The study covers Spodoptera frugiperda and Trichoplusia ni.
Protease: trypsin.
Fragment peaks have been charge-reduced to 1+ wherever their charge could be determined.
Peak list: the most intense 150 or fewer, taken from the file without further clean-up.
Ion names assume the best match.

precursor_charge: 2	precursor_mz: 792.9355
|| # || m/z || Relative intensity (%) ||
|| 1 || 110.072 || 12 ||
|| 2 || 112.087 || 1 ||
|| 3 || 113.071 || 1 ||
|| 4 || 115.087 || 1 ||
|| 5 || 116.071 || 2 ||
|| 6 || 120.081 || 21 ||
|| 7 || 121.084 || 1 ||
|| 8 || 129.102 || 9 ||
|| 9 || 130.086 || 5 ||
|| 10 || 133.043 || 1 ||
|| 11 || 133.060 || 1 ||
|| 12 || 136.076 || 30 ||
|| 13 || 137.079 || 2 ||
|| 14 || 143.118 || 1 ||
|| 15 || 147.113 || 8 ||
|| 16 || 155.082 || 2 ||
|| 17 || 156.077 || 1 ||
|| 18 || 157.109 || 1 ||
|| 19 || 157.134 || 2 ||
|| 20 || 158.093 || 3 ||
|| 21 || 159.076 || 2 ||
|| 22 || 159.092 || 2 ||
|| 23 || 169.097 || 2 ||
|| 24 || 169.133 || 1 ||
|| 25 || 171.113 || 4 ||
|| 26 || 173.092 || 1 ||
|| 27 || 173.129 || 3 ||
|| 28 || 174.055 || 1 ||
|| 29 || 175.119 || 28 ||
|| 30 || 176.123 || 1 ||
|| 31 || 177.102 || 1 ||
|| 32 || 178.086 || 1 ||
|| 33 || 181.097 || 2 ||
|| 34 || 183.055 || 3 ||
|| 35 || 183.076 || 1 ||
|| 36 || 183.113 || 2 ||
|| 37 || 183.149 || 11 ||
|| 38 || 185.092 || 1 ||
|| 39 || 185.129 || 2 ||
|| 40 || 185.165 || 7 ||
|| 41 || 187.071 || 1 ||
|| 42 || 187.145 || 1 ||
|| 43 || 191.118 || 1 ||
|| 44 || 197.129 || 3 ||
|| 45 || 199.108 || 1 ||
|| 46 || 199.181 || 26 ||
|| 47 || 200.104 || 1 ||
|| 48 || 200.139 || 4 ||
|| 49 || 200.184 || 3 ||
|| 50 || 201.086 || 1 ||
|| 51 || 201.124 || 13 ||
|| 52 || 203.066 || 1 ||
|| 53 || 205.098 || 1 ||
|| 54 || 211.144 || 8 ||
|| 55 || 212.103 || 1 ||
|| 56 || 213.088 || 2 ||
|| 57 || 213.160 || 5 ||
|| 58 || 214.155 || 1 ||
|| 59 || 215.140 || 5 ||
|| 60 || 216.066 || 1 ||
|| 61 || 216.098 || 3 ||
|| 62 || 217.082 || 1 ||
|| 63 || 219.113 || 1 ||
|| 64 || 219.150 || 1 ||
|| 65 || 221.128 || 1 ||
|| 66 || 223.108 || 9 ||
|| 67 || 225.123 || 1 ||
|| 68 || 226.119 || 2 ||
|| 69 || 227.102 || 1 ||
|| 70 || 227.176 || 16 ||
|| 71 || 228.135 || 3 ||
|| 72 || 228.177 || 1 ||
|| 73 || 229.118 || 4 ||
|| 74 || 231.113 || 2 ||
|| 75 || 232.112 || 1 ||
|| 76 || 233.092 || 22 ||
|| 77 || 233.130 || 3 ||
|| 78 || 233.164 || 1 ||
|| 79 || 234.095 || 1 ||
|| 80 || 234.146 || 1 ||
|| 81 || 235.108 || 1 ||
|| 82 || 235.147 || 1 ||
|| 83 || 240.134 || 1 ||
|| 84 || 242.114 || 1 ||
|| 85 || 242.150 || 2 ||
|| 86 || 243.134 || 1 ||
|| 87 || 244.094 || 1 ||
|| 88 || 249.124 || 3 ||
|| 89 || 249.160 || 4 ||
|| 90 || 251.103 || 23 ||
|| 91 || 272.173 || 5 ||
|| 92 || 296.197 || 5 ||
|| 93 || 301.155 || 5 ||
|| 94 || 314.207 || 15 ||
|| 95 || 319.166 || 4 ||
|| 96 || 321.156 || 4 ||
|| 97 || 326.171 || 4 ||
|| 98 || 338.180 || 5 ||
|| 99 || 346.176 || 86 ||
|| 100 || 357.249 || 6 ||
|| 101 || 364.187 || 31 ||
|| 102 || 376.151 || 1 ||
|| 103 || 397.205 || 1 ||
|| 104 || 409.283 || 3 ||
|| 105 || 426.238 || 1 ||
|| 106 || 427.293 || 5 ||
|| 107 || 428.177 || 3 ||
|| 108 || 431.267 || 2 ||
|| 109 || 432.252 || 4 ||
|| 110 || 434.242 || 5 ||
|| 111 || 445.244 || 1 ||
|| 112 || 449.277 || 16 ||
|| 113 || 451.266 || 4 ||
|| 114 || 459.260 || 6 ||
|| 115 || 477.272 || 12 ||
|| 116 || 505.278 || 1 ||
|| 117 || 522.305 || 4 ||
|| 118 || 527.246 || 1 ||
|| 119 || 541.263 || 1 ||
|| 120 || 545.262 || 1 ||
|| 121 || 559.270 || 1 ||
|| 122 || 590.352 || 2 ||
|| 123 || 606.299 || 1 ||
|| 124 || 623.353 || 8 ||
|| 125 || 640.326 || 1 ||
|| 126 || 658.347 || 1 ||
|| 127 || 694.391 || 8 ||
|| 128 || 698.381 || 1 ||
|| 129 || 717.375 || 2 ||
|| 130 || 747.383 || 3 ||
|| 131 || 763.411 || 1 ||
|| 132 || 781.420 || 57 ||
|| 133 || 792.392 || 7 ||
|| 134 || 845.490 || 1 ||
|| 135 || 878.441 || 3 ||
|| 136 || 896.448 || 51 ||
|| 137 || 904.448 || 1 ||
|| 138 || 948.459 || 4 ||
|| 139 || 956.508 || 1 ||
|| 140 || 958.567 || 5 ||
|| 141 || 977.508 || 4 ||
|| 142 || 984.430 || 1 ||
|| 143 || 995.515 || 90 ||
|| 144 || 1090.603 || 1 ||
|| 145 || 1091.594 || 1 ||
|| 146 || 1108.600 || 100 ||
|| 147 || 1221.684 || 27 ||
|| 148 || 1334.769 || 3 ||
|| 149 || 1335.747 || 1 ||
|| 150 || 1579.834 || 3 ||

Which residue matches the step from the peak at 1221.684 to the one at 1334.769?
gap=113.085; residue=leucine or isoleucine (L/I); residue mass=113.084

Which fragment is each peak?
mz,ion
175.12,y1 +R
338.18,y2 +Y
451.27,y3 +L
522.31,y4 +A
623.35,y5 +T
694.39,y6 +A
781.42,y7 +S
896.45,y8 +D
995.52,y9 +V
1108.60,y10 +I
1221.68,y11 +I
1334.77,y12 +L
251.10,b2 +YS
364.19,b3 +L
477.27,b4 +I
590.35,b5 +I
157.11,y1-H2O
158.09,y1-NH3
321.16,y2-NH3
434.24,y3-NH3
505.28,y4-NH3
763.41,y7-H2O
878.44,y8-H2O
977.51,y9-H2O
233.09,b2-H2O
346.18,b3-H2O
459.26,b4-H2O
223.11,a2
449.28,a4
155.08,AT-H2O internal
157.13,AL-CO internal
159.08,SA internal
173.09,AT internal
173.13,SL-CO internal
183.11,SL-H2O internal
185.13,AL internal
185.17,IV-CO internal
199.18,LI-CO internal
201.12,SL internal
203.07,DS internal
213.16,IV internal
227.18,LI internal
296.20,SLI-H2O internal
314.21,SLI internal
427.29,SLII internal
112.09,R-NH3 immonium
136.08,Y immonium
137.08,Y immonium isotope
176.12,y1 isotope
200.18,LI-CO internal isotope
228.18,LI internal isotope
234.10,b2-H2O isotope

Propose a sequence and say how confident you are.
YSLIIVDSATALYR, very strong

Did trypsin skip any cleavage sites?
None.